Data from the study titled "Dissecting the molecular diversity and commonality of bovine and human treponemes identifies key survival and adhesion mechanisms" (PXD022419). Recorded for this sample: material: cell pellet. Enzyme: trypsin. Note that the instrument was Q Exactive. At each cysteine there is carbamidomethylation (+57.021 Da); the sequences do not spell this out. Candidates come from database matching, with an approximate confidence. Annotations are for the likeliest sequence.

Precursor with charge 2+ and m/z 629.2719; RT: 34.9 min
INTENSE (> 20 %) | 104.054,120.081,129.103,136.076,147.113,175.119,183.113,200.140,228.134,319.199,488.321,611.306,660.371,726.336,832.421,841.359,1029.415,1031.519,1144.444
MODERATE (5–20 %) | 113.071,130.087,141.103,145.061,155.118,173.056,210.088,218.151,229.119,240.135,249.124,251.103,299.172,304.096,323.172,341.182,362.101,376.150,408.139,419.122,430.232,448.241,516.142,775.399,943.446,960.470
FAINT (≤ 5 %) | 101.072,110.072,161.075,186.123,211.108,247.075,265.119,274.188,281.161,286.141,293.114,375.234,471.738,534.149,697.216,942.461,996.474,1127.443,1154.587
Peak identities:
147.113 → y1 +K
218.151 → y2 +A
319.199 → y3 +T
448.241 → y4 +E
611.306 → y5 +Y
726.336 → y6 +D
841.359 → y7 +D
1029.415 → y9 +GM
1144.444 → y10 +N(deam)
229.119 → b2 +LN(deam)
286.141 → b3 +G
129.103 → y1-H2O
130.087 → y1-NH3
200.140 → y2-H2O
430.232 → y4-H2O
211.108 → b2-H2O
304.096 → int N(deam)GM
362.101 → int MDD
408.139 → int DYE
419.122 → int N(deam)GMD
104.054 → imm M
136.076 → imm Y
Possible sequences:
#1 LN(deam)GMDDYETAK, very high, 99%
Modified residues: deamidation on N2; Elemental formula: C52H80N12O22S; Intensity explained: 50%; Backbone bonds with an ion: 10 of 10; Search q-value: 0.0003; Source protein: thymidine phosphorylase (FUT82_12420, A0AAE6IV10); Measured neutral mass: 1256.529 Da